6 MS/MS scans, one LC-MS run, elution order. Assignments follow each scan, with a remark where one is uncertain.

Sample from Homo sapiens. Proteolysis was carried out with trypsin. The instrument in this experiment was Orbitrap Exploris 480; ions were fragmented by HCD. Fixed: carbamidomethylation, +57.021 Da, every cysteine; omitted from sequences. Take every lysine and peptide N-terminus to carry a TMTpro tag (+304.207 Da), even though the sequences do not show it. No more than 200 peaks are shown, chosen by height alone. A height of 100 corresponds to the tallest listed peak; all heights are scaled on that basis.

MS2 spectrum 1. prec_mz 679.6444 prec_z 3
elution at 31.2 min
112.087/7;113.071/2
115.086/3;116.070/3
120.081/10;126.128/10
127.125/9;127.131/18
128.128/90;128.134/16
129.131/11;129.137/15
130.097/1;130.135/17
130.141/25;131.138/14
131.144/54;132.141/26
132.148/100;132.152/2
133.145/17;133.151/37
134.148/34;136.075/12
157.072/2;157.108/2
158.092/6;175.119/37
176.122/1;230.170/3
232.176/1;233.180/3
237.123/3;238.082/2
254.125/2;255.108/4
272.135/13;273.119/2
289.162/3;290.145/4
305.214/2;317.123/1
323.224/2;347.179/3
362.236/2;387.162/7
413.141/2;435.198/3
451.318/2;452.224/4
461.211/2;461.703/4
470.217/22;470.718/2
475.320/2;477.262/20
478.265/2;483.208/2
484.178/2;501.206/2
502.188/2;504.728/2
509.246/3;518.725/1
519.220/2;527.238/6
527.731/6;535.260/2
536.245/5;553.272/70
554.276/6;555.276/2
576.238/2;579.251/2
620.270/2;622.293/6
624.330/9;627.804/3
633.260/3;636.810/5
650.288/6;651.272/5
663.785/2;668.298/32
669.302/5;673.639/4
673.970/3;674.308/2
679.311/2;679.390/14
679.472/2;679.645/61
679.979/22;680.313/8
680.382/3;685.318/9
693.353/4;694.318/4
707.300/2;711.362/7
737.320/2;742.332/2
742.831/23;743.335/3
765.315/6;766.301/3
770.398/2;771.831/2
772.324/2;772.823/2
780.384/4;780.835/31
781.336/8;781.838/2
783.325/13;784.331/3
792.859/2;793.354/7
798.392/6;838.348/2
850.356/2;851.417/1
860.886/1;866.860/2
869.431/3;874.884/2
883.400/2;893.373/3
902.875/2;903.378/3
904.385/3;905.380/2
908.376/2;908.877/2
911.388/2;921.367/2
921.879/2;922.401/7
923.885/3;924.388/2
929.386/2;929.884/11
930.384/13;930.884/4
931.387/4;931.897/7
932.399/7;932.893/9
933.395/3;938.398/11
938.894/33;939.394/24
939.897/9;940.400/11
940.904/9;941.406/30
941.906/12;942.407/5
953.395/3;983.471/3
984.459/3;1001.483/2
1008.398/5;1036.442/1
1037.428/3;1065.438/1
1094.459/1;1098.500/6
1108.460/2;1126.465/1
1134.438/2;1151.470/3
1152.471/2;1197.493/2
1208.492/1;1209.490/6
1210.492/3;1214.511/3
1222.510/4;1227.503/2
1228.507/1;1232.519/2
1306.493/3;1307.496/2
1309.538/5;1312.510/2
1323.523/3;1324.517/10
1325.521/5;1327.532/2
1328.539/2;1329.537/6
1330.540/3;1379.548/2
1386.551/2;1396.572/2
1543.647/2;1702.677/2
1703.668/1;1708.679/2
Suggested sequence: GDFSSANN(+0.98)RDN(+0.98)TYNR, 99%
Peak labels:
y1	175.119
y2	289.162
y3	452.224
y4	553.272
y5	668.298
y6	783.325
y7^2+	470.217
y8^2+	527.731
y10^2+	620.270
y11^2+	663.785
y12^2+	707.300
y13^2+	780.835
y14^2+	838.348
b1	362.236
b2	477.262
b3	624.330
b4	711.362
b5	798.392
b6	869.431
b7	983.471
b8	1098.500
b9^2+	627.804
b10^2+	685.318
b11^2+	742.831
b12^2+	793.354
b13^2+	874.884
y1-H2O	157.108
y1-NH3	158.092
y2-NH3	272.135
y3-NH3	435.198
y4-H2O	535.260
y4-NH3	536.245
y5-H2O	650.288
y5-NH3	651.272
y6-H2O	765.315
y6-NH3	766.301
y7-NH3	922.401
y7-H2O^2+	461.211
y7-NH3^2+	461.703
y8-H2O	1036.442
y8-NH3	1037.428
y8-H2O^2+	518.725
y8-NH3^2+	519.220
y9-NH3	1151.470
y9-NH3^2+	576.238
y10-NH3	1222.510
y11-NH3	1309.538
y12-NH3	1396.572
y13-NH3	1543.647
y13-H2O^2+	771.831
b4-H2O	693.353
b5-H2O	780.384
b6-H2O	851.417
a5	770.398
parent-H2O^3+	673.639
parent^3+	679.645
internal SAN-H2O	255.108
internal SAN	273.119
internal N(+0.98)RD	387.162
internal NN(+0.98)RD	501.206
internal N(+0.98)RDN(+0.98)	502.188
imm. R-NH3	112.087
imm. F	120.081
imm. Y	136.075
intact tag	305.214
reporter ion	126.128
reporter ion	127.125
reporter ion	127.131
reporter ion	128.128
reporter ion	128.134
reporter ion	129.131
reporter ion	129.137
reporter ion	130.135
reporter ion	130.141
reporter ion	131.138
reporter ion	131.144
reporter ion	132.141
reporter ion	132.148
reporter ion	132.152
reporter ion	133.145
reporter ion	133.151
reporter ion	134.148
y1 iso1	176.122
y7^2+ iso1	470.718
b2 iso1	478.265
y4 iso1	554.276
y4 iso2	555.276
y5 iso1	669.302
parent-H2O^3+ iso1	673.970
parent-H2O^3+ iso2	674.308
parent^3+ iso1	679.979
parent^3+ iso2	680.313
b11^2+ iso1	743.335
y13^2+ iso1	781.336
y13^2+ iso2	781.838
y6 iso1	784.331
y9-NH3 iso1	1152.471

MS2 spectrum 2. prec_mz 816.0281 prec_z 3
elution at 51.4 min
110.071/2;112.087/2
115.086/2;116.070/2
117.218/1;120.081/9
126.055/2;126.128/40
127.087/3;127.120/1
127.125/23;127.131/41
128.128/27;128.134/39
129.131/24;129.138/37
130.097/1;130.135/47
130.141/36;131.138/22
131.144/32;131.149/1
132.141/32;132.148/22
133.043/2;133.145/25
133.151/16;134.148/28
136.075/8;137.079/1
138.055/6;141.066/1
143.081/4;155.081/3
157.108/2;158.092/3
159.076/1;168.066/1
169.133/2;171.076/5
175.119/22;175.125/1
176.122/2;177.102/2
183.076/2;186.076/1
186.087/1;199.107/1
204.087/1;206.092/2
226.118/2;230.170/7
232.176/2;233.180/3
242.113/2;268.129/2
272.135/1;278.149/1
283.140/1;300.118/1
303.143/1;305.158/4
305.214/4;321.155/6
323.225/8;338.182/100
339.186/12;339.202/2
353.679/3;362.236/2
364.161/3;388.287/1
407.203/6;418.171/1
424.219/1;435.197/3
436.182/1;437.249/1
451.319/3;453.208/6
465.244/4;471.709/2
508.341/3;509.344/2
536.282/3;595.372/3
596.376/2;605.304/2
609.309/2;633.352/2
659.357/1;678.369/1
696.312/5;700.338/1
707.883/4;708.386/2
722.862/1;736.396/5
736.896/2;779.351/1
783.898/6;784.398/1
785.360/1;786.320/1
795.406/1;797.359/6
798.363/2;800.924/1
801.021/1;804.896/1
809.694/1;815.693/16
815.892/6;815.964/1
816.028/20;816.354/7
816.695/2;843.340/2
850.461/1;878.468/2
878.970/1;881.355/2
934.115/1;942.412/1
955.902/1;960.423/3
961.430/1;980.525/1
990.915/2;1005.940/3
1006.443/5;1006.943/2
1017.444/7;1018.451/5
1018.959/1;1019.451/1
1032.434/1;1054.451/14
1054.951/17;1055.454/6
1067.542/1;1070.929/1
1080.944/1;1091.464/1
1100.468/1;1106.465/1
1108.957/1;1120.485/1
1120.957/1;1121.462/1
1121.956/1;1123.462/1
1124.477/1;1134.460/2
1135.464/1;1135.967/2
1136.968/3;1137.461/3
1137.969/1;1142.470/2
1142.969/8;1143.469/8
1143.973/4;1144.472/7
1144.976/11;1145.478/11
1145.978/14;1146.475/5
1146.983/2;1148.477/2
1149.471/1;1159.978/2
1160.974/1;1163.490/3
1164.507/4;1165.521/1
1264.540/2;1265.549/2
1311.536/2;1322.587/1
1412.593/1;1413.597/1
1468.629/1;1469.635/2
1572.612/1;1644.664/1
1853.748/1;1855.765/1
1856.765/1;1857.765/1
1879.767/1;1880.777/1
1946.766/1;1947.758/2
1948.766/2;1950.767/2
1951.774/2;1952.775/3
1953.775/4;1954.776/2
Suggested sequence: CACTYGFTGPQCERDYR at M+1, 99%
Peak labels:
y1	175.119
y2	338.182
y3	453.208
y4	609.309
y4^2+	305.158
y16^2+	990.915
b1	465.244
b2	536.282
b3	696.312
b4	797.359
b5	960.423
b6	1017.444
b7	1164.507
b9	1322.587
b15^2+	1054.451
y1-H2O	157.108
y1-NH3	158.092
y2-NH3	321.155
y3-H2O	435.197
y3-NH3	436.182
y6-NH3	881.355
y8-NH3	1106.465
y9-NH3	1163.490
y10-NH3	1264.540
y12-NH3	1468.629
b4-H2O	779.351
b5-H2O	942.412
a1	437.249
parent-H2O^3+	809.694
parent^3+	815.693
internal GP-CO	127.087
internal TG-H2O	141.066
internal GP	155.081
internal TG	159.076
internal PQ	226.118
internal RD	272.135
internal GPQ	283.140
internal PQCERD	786.320
imm. R-NH3	112.087
imm. F	120.081
imm. C(cam)	133.043
imm. Y	136.075
intact tag	305.214
reporter ion	126.128
reporter ion	127.120
reporter ion	127.125
reporter ion	127.131
reporter ion	128.128
reporter ion	128.134
reporter ion	129.131
reporter ion	129.138
reporter ion	130.135
reporter ion	130.141
reporter ion	131.138
reporter ion	131.144
reporter ion	131.149
reporter ion	132.141
reporter ion	132.148
reporter ion	133.145
reporter ion	133.151
reporter ion	134.148
imm. Y iso1	137.079
y1 iso1	176.122
y2 iso1	339.186
b4 iso1	798.363
parent^3+ iso1	816.028
b5 iso1	961.430
b6 iso1	1018.451
b6 iso2	1019.451
b15^2+ iso1	1054.951
b15^2+ iso2	1055.454
y10-NH3 iso1	1265.549
y12-NH3 iso1	1469.635

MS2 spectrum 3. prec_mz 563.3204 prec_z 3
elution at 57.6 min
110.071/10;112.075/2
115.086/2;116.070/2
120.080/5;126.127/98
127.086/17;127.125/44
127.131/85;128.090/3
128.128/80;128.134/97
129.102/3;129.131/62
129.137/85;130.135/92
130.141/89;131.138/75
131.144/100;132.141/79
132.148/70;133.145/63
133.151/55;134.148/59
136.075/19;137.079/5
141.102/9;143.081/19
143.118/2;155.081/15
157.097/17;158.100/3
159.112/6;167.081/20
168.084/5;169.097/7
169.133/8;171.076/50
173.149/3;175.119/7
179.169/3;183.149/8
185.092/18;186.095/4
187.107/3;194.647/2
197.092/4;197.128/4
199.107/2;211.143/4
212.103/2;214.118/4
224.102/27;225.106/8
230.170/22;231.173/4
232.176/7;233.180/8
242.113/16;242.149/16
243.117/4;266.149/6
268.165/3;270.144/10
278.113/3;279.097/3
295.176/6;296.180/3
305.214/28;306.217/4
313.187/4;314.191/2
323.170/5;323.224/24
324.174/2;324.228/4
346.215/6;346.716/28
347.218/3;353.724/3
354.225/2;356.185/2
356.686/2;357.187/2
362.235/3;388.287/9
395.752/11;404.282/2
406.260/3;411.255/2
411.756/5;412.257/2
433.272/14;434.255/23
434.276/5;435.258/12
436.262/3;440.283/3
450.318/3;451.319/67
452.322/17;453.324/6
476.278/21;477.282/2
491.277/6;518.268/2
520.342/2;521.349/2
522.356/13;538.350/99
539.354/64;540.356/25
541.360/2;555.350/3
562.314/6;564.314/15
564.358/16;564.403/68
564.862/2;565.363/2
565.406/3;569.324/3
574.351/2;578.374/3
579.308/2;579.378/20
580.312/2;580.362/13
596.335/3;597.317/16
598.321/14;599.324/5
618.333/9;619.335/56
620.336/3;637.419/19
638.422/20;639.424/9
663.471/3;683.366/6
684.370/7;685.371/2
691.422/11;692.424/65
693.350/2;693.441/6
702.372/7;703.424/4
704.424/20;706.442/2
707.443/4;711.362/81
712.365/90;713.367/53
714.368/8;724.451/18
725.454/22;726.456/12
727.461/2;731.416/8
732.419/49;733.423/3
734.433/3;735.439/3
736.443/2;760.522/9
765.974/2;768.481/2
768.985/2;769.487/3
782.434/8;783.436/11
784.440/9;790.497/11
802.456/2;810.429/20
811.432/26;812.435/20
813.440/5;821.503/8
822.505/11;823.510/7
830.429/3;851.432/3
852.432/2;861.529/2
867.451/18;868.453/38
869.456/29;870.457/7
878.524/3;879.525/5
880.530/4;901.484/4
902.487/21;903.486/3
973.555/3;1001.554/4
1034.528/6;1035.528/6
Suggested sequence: Q(+0.98)YNVGPSVSK, 60% or QYN(+0.98)VGPSVSK, 40%
The fragments leave the site open.
Peak labels for the leading candidate:
y1	451.319
y2	538.350
y3	637.419
y4	724.451
y5	821.503
y5^2+	411.255
y6	878.524
b1	434.255
b2	597.317
b3	711.362
b4	810.429
b5	867.451
y2-H2O	520.342
y4-H2O	706.442
y4-H2O^2+	353.724
y9-NH3^2+	619.335
b2-H2O	579.308
b3-H2O	693.350
a1	406.260
a2	569.324
a3	683.366
a4	782.434
internal GPS-H2O	224.102
internal GPS	242.113
imm. Y	136.075
intact tag	305.214
reporter ion	126.127
reporter ion	127.125
reporter ion	127.131
reporter ion	128.128
reporter ion	128.134
reporter ion	129.131
reporter ion	129.137
reporter ion	130.135
reporter ion	130.141
reporter ion	131.138
reporter ion	131.144
reporter ion	132.141
reporter ion	132.148
reporter ion	133.145
reporter ion	133.151
reporter ion	134.148
imm. Y iso1	137.079
internal GPS-H2O iso1	225.106
internal GPS iso1	243.117
intact tag iso1	306.217
y4-H2O^2+ iso1	354.225
b1 iso1	435.258
b1 iso2	436.262
y1 iso1	452.322
y1 iso2	453.324
y2 iso1	539.354
y2 iso2	540.356
y2 iso3	541.360

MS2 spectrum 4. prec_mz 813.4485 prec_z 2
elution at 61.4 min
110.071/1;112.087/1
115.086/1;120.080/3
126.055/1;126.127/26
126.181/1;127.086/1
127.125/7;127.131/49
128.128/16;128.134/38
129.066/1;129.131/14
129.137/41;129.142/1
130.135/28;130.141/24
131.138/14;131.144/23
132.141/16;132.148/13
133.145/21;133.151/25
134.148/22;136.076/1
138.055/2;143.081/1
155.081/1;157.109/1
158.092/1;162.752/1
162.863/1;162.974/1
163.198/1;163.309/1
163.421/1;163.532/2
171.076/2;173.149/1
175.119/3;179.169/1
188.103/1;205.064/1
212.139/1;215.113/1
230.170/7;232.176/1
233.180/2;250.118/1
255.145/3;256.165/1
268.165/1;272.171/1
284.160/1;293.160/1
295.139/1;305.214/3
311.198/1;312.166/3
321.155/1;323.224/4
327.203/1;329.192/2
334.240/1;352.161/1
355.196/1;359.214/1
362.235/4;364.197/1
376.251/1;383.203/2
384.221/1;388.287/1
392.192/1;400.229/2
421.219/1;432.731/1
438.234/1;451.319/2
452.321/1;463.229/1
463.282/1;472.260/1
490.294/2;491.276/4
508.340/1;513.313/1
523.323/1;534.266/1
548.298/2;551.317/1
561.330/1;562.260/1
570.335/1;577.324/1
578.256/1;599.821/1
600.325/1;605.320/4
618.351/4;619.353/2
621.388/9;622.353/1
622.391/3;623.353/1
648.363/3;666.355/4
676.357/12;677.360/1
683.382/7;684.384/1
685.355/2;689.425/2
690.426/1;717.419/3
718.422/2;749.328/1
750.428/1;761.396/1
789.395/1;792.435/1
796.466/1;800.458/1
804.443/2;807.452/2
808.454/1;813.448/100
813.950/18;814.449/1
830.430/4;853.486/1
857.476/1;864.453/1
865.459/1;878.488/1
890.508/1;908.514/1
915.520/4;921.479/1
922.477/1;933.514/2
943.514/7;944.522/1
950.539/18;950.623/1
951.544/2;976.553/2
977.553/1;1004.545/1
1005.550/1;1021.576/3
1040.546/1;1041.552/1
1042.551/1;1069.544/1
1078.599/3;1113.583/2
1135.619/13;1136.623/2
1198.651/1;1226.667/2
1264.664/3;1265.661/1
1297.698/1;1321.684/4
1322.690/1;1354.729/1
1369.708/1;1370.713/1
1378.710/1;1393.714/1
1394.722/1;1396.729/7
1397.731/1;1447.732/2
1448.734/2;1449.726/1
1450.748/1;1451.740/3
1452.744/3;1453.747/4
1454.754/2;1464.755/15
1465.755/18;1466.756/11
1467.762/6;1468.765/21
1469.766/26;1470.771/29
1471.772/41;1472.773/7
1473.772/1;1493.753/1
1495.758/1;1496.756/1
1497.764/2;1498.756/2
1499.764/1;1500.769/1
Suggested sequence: GEGGAPGLP(+15.99)GIAGPR, 75%
Peak labels:
y1	175.119
y2	272.171
y3	329.192
y4	400.229
y5	513.313
y6	570.335
y7	683.382
y8	796.466
y9	853.486
y10	950.539
y11	1021.576
y12	1078.599
y13	1135.619
y14	1264.664
b1	362.235
b2	491.276
b3	548.298
b4	605.320
b5	676.357
b7	830.430
b8	943.514
b10	1113.583
b11	1226.667
b12	1297.698
b13	1354.729
y1-H2O	157.109
y1-NH3	158.092
y2-NH3	255.145
y3-NH3	312.166
y4-NH3	383.203
y7-NH3	666.355
y10-NH3	933.514
y11-NH3	1004.545
a1	334.240
a2	463.282
a4	577.324
a5	648.363
a8	915.520
parent-H2O^2+	804.443
parent^2+	813.448
internal PGL	268.165
internal GLP(+15.99)	284.160
internal P(+15.99)GIA	355.196
internal PGLP(+15.99)G	438.234
internal PGLP(+15.99)GI	551.317
imm. R-NH3	112.087
intact tag	305.214
reporter ion	126.127
reporter ion	127.125
reporter ion	127.131
reporter ion	128.128
reporter ion	128.134
reporter ion	129.131
reporter ion	129.137
reporter ion	129.142
reporter ion	130.135
reporter ion	130.141
reporter ion	131.138
reporter ion	131.144
reporter ion	132.141
reporter ion	132.148
reporter ion	133.145
reporter ion	133.151
reporter ion	134.148
b5 iso1	677.360
y7 iso1	684.384
parent^2+ iso1	813.950
parent^2+ iso2	814.449
b8 iso1	944.522
y10 iso1	951.544
y11-NH3 iso1	1005.550
y13 iso1	1136.623
y14 iso1	1265.661

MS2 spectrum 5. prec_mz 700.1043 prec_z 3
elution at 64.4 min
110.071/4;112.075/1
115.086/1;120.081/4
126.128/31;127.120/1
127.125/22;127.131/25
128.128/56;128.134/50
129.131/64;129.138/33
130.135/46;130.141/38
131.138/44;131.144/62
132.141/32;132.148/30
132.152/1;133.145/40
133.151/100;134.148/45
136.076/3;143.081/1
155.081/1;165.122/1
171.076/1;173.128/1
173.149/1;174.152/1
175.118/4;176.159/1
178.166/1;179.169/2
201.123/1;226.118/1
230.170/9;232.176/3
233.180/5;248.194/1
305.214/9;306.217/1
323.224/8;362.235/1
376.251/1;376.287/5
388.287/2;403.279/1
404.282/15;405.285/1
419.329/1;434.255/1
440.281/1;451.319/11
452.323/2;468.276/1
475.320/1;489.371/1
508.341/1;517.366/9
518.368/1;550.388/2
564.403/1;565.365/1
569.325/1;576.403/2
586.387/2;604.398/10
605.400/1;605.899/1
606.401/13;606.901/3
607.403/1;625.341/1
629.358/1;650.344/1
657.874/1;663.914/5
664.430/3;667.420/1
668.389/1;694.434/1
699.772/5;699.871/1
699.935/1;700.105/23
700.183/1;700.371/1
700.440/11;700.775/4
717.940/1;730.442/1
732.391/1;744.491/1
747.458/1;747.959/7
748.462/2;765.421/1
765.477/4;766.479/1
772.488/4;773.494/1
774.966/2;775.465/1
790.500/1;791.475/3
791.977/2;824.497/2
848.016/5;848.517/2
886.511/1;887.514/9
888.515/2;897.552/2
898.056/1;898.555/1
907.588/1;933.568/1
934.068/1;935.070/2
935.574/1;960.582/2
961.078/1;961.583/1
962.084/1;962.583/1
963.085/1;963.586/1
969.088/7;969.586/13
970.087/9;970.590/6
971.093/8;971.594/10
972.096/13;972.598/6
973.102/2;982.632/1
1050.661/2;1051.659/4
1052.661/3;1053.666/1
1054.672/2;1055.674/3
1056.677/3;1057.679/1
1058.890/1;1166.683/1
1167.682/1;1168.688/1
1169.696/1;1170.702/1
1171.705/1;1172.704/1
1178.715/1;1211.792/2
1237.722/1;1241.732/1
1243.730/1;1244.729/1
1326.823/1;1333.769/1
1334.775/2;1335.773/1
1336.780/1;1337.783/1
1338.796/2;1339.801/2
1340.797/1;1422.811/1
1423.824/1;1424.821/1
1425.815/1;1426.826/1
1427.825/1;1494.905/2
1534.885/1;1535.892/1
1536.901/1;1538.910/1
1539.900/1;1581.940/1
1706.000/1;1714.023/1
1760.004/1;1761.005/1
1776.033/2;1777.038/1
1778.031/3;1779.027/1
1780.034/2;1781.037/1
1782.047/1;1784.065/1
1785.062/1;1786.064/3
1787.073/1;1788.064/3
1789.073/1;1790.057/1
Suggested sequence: none found

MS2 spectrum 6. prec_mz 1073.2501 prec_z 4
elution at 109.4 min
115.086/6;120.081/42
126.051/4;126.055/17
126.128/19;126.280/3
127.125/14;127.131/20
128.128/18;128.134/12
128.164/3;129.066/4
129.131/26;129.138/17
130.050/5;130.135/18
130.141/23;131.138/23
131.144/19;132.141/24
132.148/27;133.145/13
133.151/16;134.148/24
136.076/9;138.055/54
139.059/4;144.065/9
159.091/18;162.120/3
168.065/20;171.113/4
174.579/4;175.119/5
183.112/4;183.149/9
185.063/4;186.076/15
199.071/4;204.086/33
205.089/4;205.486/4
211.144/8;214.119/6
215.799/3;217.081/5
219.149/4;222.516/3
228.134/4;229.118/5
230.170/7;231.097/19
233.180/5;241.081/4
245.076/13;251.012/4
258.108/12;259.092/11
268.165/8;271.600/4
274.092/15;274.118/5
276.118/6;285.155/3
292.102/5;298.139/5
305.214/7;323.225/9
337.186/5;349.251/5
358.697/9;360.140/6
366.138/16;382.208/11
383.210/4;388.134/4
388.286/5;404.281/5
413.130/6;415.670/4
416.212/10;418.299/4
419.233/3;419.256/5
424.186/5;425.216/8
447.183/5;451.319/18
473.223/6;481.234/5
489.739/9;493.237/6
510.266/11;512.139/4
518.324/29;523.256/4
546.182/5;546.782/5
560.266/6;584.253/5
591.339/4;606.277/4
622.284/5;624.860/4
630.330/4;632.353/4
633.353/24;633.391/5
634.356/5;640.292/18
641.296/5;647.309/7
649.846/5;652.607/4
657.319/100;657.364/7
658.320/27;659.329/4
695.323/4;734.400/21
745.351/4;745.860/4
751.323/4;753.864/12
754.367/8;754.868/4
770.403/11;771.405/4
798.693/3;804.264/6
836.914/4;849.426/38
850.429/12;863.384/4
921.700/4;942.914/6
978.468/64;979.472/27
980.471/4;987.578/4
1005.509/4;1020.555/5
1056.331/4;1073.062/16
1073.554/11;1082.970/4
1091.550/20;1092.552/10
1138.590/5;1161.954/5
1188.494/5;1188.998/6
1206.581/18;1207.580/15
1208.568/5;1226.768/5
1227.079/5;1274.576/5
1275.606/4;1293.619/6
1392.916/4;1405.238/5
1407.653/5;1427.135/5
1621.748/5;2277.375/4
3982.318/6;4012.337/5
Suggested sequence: GGVDTDELDSNVDDWEEETIEFFVTEEIIPLGNQE at M+2, 90%
Peak labels:
y2	276.118
y4	447.183
y5	560.266
y6	657.319
y7	770.403
b2	419.256
b3	518.324
b4	633.353
b5	734.400
b6	849.426
b7	978.468
b8	1091.550
b9	1206.581
b10	1293.619
b11	1407.653
b13	1621.748
y1-H2O	130.050
y2-H2O	258.108
y2-NH3	259.092
y6-NH3	640.292
b10-H2O	1275.606
internal LG	171.113
internal IP-CO	183.149
internal DT-H2O	199.071
internal IP	211.144
internal NV	214.119
internal DT	217.081
internal LD	229.118
internal ET	231.097
internal DE	245.076
internal PLG	268.165
internal LGN	285.155
internal EET	360.140
internal PLGN	382.208
internal EEE	388.134
internal EFF	424.186
internal EETI	473.223
internal PLGNQ	510.266
internal EFFV	523.256
internal DDWE	546.182
imm. F	120.081
imm. W	159.091
intact tag	305.214
reporter ion	126.128
reporter ion	127.125
reporter ion	127.131
reporter ion	128.128
reporter ion	128.134
reporter ion	129.131
reporter ion	129.138
reporter ion	130.135
reporter ion	130.141
reporter ion	131.138
reporter ion	131.144
reporter ion	132.141
reporter ion	132.148
reporter ion	133.145
reporter ion	133.151
reporter ion	134.148
internal PLGN iso1	383.210
b4 iso1	634.356
y6-NH3 iso1	641.296
y6 iso1	658.320
y6 iso2	659.329
y7 iso1	771.405
b6 iso1	850.429
b7 iso1	979.472
b7 iso2	980.471
b8 iso1	1092.552
b9 iso1	1207.580